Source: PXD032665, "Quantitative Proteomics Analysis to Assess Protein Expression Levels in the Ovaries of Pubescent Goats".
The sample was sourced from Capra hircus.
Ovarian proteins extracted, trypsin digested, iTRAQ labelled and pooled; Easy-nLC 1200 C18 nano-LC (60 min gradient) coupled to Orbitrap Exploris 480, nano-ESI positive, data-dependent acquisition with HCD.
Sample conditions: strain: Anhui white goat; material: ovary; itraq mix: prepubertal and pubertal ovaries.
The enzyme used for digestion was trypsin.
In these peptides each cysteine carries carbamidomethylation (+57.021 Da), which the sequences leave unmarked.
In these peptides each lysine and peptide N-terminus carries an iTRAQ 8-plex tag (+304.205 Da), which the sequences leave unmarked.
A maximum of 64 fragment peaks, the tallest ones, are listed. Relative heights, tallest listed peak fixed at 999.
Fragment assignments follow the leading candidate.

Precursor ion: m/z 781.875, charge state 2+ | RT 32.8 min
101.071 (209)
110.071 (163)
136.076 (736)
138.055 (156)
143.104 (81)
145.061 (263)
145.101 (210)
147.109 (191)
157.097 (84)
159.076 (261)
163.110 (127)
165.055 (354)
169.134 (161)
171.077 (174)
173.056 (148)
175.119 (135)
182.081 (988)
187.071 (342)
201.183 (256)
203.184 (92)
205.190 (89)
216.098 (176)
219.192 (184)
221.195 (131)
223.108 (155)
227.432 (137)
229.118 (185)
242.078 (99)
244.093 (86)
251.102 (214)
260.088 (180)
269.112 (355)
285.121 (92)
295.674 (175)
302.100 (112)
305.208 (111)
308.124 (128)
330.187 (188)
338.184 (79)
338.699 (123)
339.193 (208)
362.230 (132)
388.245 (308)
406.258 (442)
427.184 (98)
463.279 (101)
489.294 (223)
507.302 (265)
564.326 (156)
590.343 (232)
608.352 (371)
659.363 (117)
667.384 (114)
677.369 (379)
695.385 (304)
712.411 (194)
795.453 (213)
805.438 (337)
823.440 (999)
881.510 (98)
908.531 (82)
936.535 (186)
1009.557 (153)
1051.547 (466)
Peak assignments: y1 +Y (182.081); y2 +S (269.112); b1 +T (406.258); b2 +T (507.302); b3 +T (608.352); b4 +S (695.385); b5 +Q (823.440); b6 +L (936.535); b7 +D (1051.547); y2-H2O (251.102); y3-H2O (308.124); b2-H2O (489.294); b3-H2O (590.343); b4-H2O (677.369); b5-H2O (805.438); a4 (667.384); a6 (908.531); GS internal (145.061); DA-CO internal (159.076); DG internal (173.056); DA internal (187.071); SQ internal (216.098); LD internal (229.118); DGS-H2O internal (242.078); ADG internal (244.093); DGS internal (260.088); imm. Q (101.071); imm. Y (136.076); tag ion (305.208)
Putative peptide: TTTSQLDADGSY
Probability: 0.99
Mods: only the fixed ones; Elemental formula: C58[13C]7H103N16[15N]O27; Calculated monoisotopic mass: 1561.7415 Da; Neutral mass: 1561.735 Da; Termini: one end was not made by the enzyme